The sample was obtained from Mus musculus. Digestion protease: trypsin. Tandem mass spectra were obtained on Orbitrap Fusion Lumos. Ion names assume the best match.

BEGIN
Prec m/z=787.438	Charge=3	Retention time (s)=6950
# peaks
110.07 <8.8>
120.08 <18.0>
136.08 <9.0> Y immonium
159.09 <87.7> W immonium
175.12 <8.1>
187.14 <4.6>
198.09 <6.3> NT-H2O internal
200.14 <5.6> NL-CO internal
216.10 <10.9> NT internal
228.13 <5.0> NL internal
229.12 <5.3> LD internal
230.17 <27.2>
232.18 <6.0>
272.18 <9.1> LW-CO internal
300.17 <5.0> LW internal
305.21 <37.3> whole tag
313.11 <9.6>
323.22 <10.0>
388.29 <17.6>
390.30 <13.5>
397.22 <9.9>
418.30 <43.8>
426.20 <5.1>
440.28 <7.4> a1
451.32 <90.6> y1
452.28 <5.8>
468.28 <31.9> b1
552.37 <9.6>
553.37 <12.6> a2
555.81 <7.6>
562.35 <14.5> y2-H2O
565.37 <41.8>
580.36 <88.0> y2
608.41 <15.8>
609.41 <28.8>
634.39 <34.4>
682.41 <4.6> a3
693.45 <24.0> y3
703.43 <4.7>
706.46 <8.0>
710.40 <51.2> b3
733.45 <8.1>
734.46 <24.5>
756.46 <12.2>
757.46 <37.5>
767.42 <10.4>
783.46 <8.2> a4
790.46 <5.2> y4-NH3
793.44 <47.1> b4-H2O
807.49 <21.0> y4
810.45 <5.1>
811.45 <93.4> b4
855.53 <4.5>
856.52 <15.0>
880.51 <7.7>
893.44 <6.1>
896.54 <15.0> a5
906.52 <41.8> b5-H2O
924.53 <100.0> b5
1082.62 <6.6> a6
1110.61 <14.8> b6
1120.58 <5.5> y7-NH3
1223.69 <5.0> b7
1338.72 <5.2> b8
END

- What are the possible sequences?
  [+304.2071]-YLETLWLDNTNLEK[+304.2071]
Assignment confidence: 99%
Other candidates: none close

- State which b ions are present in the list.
  b1, b3, b4, b5, b6, b7 and b8.

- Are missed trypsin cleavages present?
  Zero missed sites.

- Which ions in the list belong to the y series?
  y1, y2, y3 and y4.